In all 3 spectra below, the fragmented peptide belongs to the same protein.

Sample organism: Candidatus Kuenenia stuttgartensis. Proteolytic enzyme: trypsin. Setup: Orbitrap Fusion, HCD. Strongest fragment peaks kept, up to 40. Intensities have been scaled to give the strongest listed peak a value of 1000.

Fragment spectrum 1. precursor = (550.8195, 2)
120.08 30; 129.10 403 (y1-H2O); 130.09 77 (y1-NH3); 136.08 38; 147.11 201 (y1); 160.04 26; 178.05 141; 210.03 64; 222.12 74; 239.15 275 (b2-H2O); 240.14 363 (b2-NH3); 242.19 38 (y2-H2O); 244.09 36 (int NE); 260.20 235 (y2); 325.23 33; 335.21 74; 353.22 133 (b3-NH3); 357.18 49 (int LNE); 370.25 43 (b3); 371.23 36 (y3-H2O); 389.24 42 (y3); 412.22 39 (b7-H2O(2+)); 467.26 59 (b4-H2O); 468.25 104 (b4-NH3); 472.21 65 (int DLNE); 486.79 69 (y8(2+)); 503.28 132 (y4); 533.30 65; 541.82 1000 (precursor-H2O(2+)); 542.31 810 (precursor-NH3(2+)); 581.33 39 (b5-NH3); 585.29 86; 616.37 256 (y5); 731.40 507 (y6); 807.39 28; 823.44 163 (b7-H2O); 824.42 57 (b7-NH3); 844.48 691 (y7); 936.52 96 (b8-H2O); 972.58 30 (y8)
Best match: QKIDLNELK
Match confidence: 0.99

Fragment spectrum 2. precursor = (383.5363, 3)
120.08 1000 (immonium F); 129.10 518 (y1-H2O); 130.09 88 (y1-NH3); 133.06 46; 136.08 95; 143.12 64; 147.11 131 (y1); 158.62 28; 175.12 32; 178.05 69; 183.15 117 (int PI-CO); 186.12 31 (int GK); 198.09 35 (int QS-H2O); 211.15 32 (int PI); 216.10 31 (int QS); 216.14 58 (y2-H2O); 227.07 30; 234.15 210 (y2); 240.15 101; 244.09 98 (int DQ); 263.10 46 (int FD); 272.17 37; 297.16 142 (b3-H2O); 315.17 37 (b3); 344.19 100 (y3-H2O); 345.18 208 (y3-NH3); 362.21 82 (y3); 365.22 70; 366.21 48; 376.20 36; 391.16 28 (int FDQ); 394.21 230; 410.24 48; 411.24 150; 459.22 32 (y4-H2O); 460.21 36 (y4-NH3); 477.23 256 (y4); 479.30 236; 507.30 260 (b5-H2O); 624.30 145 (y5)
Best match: EGKPIFDQSK
Match confidence: 0.99

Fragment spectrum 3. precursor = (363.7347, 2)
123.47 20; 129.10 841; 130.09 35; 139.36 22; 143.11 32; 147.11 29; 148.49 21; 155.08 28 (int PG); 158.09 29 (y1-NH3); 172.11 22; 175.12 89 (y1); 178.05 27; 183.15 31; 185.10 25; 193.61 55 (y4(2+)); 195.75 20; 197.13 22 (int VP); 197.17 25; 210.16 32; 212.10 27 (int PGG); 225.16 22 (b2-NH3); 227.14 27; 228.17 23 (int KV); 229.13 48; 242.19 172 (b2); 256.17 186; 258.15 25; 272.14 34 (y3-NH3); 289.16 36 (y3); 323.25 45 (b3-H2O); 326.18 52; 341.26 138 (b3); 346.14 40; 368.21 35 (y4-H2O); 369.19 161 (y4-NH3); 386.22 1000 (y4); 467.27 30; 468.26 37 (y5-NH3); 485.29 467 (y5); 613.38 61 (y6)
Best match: LKVPGGR
Match confidence: 0.99

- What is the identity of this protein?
  Dissimilatory sulfite reductase (Desulfoviridin), alpha and beta subunits (asrC, Q1Q5M8, Kuenenia stuttgartiensis).

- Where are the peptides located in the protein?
  QKIDLNELK (8-16), LKVPGGR (33-39), EGKPIFDQSK (193-202).

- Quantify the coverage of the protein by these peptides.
  26 of its 296 residues (9%).